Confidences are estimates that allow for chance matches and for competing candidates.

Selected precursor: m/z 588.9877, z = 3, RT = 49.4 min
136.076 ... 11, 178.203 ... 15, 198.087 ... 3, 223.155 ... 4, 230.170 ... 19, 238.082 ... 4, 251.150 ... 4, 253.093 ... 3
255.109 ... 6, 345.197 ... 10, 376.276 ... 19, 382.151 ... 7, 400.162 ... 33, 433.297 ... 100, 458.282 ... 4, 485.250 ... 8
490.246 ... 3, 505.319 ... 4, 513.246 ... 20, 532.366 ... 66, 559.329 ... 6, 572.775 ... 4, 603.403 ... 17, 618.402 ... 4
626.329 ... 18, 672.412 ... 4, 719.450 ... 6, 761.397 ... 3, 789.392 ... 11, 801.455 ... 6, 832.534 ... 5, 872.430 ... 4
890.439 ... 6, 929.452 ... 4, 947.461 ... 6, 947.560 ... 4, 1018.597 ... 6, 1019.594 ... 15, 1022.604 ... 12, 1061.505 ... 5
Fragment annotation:
  376.276 y1 +K(tmt)
  433.297 y2 +G
  532.366 y3 +V
  603.403 y4 +A
  400.162 b3 +FDH
  513.246 b4 +I
  626.329 b5 +L
  789.392 b6 +Y
  890.439 b7 +T
  947.461 b8 +G
  1061.505 b9 +N
  382.151 b3-H2O
  872.430 b7-H2O
  929.452 b8-H2O
  572.775 b10-H2O++
  485.250 a4
  761.397 a6
  223.155 HI-CO internal
  251.150 HI internal
  253.093 DH internal
  136.076 immonium Y
  230.170 intact tag
Top candidate: FDHILYTGNTAVGK(tmt) [near certain]
Modifications: a TMT 6/10/11-plex tag on K14
Calculated monoisotopic mass: 1763.9409 Da
Intensity explained: 76%
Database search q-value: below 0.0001
Neutral mass: 1763.941 Da
Order not fixed by the main ion series: F1-H3

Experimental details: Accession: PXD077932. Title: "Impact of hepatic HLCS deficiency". This one is from Mus musculus. Conditions of this sample: run type: fraction series; material: liver; genotype: Hlcs floxed; time: 24 h fasted; tmt mix: eGFP-injected control and iCre-injected Hlcs liver knockout; fraction: 3. Protease for the digest: trypsin. Fragment spectra were generated by HCD and measured on Orbitrap Fusion Lumos.